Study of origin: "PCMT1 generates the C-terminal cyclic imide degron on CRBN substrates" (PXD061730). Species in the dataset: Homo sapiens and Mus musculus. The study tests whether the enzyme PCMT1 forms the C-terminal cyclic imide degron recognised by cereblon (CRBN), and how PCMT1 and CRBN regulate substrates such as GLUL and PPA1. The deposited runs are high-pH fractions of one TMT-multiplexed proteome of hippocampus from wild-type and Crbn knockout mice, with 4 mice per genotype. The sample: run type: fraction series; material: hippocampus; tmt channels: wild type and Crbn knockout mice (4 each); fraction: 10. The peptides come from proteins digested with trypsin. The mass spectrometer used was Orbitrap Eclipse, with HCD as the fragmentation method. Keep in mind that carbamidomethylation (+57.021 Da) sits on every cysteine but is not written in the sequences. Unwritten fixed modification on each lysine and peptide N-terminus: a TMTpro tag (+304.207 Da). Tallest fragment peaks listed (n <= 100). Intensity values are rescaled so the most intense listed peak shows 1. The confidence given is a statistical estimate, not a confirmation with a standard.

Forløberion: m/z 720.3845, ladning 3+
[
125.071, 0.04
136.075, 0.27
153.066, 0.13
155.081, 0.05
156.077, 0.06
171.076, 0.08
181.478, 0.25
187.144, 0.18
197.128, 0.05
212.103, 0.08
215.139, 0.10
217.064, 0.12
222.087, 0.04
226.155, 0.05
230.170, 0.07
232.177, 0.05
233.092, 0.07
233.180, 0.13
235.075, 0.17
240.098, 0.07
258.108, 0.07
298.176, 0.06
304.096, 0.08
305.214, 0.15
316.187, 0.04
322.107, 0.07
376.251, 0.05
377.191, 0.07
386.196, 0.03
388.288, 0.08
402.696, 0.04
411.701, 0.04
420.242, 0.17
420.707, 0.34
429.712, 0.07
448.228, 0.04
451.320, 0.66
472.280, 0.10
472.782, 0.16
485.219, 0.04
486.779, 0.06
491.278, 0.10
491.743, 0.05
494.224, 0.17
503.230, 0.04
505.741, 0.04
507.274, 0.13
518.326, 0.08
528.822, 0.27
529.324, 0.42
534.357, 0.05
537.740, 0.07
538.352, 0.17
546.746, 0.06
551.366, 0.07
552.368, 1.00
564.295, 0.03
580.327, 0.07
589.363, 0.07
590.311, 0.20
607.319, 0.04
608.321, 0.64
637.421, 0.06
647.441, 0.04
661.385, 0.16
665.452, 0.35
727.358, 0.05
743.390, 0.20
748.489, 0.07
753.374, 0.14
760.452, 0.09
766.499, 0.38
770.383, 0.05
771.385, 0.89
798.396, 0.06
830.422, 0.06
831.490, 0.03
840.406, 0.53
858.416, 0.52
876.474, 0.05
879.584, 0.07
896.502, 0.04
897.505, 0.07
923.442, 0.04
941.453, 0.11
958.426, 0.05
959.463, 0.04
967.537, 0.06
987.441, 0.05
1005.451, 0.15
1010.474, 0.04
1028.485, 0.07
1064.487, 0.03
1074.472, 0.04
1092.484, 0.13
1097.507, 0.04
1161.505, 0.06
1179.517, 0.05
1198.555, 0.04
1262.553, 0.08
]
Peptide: DSTYSM[Oxidation]SSTLTLTK [high, 99%]
Molecular formula: C80[13C]14H157N17[15N]4O33S
Monoisotopic mass: 2158.1324 Da
Mass error: -0.4 ppm
Cleavages seen: 13 of 13
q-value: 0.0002
Observed mass: 2158.132 Da
Stretches of unproven order: none
Identified fragments:
451.320 y1 +K
552.368 y2 +T
665.452 y3 +L
766.499 y4 +T
879.584 y5 +L
420.242 b1 +D
507.274 b2 +S
608.321 b3 +T
771.385 b4 +Y
858.416 b5 +S
1005.451 b6 +M[Oxidation]
1092.484 b7 +S
1179.517 b8 +S
534.357 y2-H2O
647.441 y3-H2O
748.489 y4-H2O
590.311 b3-H2O
753.374 b4-H2O
840.406 b5-H2O
941.453 b6-CH4SO
987.441 b6-H2O
1028.485 b7-CH4SO
1074.472 b7-H2O
1161.505 b8-H2O
1262.553 b9-H2O
580.327 a3
743.390 a4
830.422 a5
1064.487 a7
187.144 internal TL-CO
197.128 internal TL-H2O
215.139 internal TL
217.064 internal SM[Oxidation]-H2O
235.075 internal SM[Oxidation]
298.176 internal TLT-H2O
304.096 internal SM[Oxidation]S-H2O
316.187 internal TLT
322.107 internal SM[Oxidation]S
136.075 immonium Y
305.214 intact tag